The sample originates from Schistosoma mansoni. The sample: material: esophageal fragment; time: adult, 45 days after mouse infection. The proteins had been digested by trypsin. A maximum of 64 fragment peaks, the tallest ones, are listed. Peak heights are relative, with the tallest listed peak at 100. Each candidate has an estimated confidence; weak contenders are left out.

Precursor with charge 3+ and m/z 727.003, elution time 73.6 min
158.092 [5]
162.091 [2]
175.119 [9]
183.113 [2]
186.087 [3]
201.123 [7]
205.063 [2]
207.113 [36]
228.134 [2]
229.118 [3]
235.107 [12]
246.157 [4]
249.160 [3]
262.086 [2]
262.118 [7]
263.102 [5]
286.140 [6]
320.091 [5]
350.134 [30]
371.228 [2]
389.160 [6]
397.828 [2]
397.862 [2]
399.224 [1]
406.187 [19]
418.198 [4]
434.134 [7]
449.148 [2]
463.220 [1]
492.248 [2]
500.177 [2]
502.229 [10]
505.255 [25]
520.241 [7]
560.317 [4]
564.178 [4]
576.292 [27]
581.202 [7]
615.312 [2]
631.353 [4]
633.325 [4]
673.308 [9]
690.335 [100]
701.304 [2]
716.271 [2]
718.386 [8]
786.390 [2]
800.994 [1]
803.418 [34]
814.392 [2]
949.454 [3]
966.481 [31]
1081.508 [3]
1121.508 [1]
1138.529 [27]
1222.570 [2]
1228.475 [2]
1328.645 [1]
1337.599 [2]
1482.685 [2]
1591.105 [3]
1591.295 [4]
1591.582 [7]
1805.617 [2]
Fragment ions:
- 175.12: y1
- 246.16: y2
- 406.19: y3
- 505.26: y4
- 576.29: y5
- 690.34: y6
- 803.42: y7
- 966.48: y8
- 1081.51: y9
- 1138.53: y10
- 235.11: b2
- 350.13: b3
- 463.22: b4
- 520.24: b5
- 633.33: b6
- 158.09: y1-NH3
- 389.16: y3-NH3
- 673.31: y6-NH3
- 786.39: y7-NH3
- 949.45: y8-NH3
- 1121.51: y10-NH3
- 1482.69: y13-CH4SO
- 502.23: b5-H2O
- 615.31: b6-H2O
- 207.11: a2
- 492.25: a5
- 186.09: internal NA
- 201.12: internal DL-CO
- 205.06: internal M[Oxidation]G
- 228.13: internal IN
- 229.12: internal DL
- 262.09: internal NM[Oxidation]
- 262.12: internal FN
- 263.10: internal FD
- 286.14: internal DLG
- 320.09: internal M[Oxidation]GD
- 399.22: internal DLGI
- 434.13: internal NM[Oxidation]GD
Sequence: SFDLGIFNM[Oxidation]GDYINAVC[Carbamidomethyl]AR 99%
Elemental formula: C95H143N25O30S2 | Explained intensity: 86% | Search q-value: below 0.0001 | Protein: Alpha-1,4 glucan phosphorylase (A0A3Q0KNL7) | Residues: 250-268 | Residues the ladder does not order: S1-F2, F7-M9